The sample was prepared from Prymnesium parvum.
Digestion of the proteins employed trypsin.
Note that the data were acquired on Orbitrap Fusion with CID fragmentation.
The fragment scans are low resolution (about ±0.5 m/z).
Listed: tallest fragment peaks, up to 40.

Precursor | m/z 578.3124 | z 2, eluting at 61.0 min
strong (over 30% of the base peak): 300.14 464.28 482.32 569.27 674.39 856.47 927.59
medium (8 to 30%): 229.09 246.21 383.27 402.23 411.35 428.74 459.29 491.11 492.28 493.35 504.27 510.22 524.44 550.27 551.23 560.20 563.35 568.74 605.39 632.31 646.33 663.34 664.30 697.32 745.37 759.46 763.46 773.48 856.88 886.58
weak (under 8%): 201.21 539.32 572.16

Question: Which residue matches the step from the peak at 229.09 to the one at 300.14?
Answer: Gap: 71.05 | Match: alanine (A) | Residue mass: 71.04

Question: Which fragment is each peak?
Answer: {"a2": 201.21, "b2": 229.09, "y2": 246.21, "b3": 300.14, "y8(2+)": 428.74, "y9(2+)": 464.28, "b5-18": 492.28, "y4": 504.27, "b5": 510.22, "b6-18": 563.35, "precursor-18(2+)": 569.27, "y6": 646.33, "y7": 759.46, "b8-18": 763.46, "y8": 856.47, "y9": 927.59}

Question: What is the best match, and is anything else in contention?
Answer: LDAPLAAEEVK, 99%

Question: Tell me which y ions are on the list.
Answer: y2, y4, y6, y7, y8 and y9.